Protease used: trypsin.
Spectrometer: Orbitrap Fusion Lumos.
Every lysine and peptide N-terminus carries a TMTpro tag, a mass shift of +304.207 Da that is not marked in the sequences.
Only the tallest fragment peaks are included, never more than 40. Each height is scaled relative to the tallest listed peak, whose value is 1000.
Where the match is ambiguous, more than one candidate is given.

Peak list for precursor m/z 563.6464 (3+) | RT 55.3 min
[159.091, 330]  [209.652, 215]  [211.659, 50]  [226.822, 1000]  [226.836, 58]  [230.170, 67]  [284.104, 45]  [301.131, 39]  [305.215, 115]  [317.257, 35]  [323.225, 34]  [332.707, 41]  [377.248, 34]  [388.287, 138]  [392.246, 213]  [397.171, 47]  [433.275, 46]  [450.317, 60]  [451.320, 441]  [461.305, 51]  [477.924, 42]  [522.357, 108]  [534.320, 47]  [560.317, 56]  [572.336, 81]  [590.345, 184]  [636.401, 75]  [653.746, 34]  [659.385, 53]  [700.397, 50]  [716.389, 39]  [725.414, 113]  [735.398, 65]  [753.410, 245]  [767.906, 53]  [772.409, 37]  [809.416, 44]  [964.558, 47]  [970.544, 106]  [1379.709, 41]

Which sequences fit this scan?
SPTYWNNAK
Confidence: 0.99
Could also be: -

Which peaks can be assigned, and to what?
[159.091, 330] [W immonium]  [209.652, 215] [?]  [211.659, 50] [?]  [226.822, 1000] [?]  [226.836, 58] [?]  [230.170, 67] [?]  [284.104, 45] [?]  [301.131, 39] [?]  [305.215, 115] [intact tag]  [317.257, 35] [?]  [323.225, 34] [?]  [332.707, 41] [?]  [377.248, 34] [?]  [388.287, 138] [?]  [392.246, 213] [b1]  [397.171, 47] [?]  [433.275, 46] [?]  [450.317, 60] [?]  [451.320, 441] [y1]  [461.305, 51] [a2]  [477.924, 42] [?]  [522.357, 108] [y2]  [534.320, 47] [?]  [560.317, 56] [?]  [572.336, 81] [b3-H2O]  [590.345, 184] [b3]  [636.401, 75] [y3]  [653.746, 34] [?]  [659.385, 53] [?]  [700.397, 50] [?]  [716.389, 39] [?]  [725.414, 113] [a4]  [735.398, 65] [b4-H2O]  [753.410, 245] [b4]  [767.906, 53] [?]  [772.409, 37] [?]  [809.416, 44] [?]  [964.558, 47] [?]  [970.544, 106] [?]  [1379.709, 41] [?]

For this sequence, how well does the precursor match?
theoretical_mz=563.6466; error=-0.3 ppm.

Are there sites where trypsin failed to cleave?
No missed sites.